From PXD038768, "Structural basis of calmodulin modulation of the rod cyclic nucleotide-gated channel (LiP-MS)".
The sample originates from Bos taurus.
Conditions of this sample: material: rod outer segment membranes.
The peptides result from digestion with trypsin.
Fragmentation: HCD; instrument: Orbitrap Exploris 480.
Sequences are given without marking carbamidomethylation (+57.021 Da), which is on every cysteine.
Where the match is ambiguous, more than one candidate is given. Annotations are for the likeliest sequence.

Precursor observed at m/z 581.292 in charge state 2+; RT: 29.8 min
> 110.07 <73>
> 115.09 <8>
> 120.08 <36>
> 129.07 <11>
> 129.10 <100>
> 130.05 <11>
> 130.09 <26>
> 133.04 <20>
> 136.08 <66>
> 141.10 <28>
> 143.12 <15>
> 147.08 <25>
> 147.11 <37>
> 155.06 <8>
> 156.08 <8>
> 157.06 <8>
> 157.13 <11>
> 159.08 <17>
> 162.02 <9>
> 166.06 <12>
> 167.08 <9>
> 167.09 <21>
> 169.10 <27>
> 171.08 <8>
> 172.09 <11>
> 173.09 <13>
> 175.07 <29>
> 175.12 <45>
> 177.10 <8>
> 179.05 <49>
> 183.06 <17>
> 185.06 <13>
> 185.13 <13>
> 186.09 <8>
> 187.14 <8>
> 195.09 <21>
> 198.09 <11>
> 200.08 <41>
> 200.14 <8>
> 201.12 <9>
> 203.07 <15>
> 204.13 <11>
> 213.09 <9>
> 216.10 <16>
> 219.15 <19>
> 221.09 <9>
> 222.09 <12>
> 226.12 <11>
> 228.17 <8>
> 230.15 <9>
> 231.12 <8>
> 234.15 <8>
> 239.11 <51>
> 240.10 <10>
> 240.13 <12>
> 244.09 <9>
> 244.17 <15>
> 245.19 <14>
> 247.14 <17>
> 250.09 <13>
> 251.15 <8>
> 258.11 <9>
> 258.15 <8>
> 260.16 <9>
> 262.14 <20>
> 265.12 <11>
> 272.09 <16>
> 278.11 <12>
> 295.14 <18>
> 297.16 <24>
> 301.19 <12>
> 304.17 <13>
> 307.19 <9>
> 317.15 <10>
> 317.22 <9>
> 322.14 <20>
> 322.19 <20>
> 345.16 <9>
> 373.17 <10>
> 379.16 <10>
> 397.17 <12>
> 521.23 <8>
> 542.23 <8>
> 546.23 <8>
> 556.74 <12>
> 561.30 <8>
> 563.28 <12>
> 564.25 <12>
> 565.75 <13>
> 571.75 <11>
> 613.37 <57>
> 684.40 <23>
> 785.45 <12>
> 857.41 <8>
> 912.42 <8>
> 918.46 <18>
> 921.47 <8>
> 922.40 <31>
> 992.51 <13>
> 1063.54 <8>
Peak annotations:
y1 +K	147.11
y2 +G	204.13
y3 +L	317.22
y6 +PAQ	613.37
y6^2+	307.19
y7 +A	684.40
y8 +T	785.45
b2 +DS	203.07
y1-18	129.10
y1-17	130.09
b2-18	185.06
b3-18	272.09
a2	175.07
Candidate sequences:
1) DSSSTAPAQLGK, probability 99%
Formula: C47H80N14O20 | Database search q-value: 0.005 | Measured neutral mass: 1160.569 Da | Termini: one end was not made by the enzyme | Residues the ladder does not order: D1-S2, P7-Q9